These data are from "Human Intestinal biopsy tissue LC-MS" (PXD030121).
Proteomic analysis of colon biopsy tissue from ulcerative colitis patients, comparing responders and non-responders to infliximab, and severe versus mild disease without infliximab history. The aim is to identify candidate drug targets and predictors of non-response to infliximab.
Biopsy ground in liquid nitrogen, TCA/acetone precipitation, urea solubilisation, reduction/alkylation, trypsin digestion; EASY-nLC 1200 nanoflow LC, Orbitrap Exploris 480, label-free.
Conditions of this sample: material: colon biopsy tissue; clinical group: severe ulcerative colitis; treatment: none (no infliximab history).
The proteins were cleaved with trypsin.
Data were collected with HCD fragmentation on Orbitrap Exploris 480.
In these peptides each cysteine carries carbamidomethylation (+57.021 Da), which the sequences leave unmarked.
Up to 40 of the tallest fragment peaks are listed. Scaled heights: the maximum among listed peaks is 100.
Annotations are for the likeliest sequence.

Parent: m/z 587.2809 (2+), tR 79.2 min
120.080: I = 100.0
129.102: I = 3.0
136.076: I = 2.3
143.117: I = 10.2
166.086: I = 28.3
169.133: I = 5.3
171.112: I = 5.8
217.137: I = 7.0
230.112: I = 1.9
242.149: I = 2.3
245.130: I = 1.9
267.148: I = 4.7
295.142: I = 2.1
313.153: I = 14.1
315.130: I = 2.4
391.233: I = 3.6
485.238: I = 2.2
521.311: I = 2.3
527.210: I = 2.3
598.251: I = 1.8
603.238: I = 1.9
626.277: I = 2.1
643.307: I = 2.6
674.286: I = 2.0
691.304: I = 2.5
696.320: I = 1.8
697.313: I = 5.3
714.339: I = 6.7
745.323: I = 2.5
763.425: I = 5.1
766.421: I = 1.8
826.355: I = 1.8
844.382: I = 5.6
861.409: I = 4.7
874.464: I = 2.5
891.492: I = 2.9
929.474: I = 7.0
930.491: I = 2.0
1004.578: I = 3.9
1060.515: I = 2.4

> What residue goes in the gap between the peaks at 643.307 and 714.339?
The match is alanine (A): gap 71.032, residue mass 71.037.

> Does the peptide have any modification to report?
No modifications to list.

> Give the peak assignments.
| m/z | ion |
|---|---|
| 166.086 | y1 +F |
| 313.153 | y2 +F |
| 171.112 | b2 +AV |
| 242.149 | b3 +A |
| 485.238 | b5 +NE |
| 643.307 | b7 +TG |
| 714.339 | b8 +A |
| 861.409 | b9 +F |
| 295.142 | y2-H2O |
| 626.277 | b7-NH3 |
| 697.313 | b8-NH3 |
| 844.382 | b9-NH3 |
| 143.117 | a2 |
| 230.112 | TGA internal |
| 315.130 | ANE internal |
| 120.080 | immonium F |

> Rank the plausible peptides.
AVANETGAFFF (prob. 0.99)